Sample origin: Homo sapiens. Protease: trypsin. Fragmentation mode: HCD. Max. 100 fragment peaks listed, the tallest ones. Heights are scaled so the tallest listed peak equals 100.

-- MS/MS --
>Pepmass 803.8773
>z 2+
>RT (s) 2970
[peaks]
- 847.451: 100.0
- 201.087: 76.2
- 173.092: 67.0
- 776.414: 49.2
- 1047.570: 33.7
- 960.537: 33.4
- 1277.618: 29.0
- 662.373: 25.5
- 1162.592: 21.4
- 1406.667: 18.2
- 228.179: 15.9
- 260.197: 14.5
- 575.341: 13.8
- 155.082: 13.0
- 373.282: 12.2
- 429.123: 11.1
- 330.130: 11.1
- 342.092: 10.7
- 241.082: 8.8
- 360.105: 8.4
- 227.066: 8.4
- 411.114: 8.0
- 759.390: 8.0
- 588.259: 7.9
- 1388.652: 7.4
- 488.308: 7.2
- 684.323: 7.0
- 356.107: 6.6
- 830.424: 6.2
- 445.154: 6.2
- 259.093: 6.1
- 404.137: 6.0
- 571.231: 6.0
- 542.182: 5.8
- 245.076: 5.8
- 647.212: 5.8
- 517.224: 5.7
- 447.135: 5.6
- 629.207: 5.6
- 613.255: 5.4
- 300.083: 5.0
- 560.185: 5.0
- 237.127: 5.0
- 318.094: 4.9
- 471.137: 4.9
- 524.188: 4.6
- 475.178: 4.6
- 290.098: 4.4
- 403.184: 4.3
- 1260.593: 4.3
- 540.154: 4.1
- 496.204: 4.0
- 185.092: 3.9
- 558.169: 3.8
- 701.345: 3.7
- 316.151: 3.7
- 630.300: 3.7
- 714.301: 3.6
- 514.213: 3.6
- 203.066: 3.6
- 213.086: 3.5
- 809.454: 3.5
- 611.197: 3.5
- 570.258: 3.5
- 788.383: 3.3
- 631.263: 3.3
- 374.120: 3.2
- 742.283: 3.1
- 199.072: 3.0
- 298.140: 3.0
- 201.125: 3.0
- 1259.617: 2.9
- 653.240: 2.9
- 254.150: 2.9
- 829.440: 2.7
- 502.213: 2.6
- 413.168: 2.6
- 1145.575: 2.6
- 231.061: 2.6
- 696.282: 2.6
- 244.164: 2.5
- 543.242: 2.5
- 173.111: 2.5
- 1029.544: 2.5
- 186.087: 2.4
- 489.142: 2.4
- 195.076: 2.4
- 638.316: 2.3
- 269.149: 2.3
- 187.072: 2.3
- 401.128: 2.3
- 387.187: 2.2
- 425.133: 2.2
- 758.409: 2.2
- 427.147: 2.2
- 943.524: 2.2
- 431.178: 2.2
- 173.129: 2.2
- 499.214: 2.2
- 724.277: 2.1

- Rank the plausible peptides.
  AEEDDSLANSSDLLK
Conf.: 99%
Alternatives: -

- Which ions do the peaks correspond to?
  - 260.197: y2
- 373.282: y3
- 488.308: y4
- 575.341: y5
- 662.373: y6
- 776.414: y7
- 847.451: y8
- 960.537: y9
- 1047.570: y10
- 1162.592: y11
- 1277.618: y12
- 1406.667: y13
- 201.087: b2
- 330.130: b3
- 445.154: b4
- 560.185: b5
- 647.212: b6
- 758.409: y7-H2O
- 759.390: y7-NH3
- 829.440: y8-H2O
- 830.424: y8-NH3
- 1029.544: y10-H2O
- 1145.575: y11-NH3
- 1259.617: y12-H2O
- 1260.593: y12-NH3
- 630.300: y12-H2O++
- 1388.652: y13-H2O
- 427.147: b4-H2O
- 629.207: b6-H2O
- 742.283: b7-H2O
- 173.092: a2
- 173.129: int. SL-CO
- 186.087: int. AN
- 201.125: int. SL
- 203.066: int. DS
- 227.066: int. ED-H2O
- 231.061: int. DD
- 241.082: int. EE-H2O
- 245.076: int. ED
- 259.093: int. EE
- 290.098: int. SSD
- 298.140: int. DSL-H2O
- 300.083: int. DDS-H2O
- 316.151: int. DSL
- 318.094: int. DDS
- 342.092: int. EDD-H2O
- 356.107: int. EED-H2O
- 360.105: int. EDD
- 374.120: int. EED
- 387.187: int. DSLA
- 403.184: int. SSDL
- 431.178: int. DDSL
- 447.135: int. EDDS
- 489.142: int. EEDD

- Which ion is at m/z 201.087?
  m/z 201.087, ion b2, the first 2 residues (AE), charge 1+.

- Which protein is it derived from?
  Proenkephalin-A (PENK, P01210), residues 144 to 158.

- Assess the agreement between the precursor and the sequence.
  The calculated value is m/z 803.8758, and the resulting error is +1.9 ppm.

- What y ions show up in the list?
  y2, y3, y4, y5, y6, y7, y8, y9, y10, y11, y12 and y13.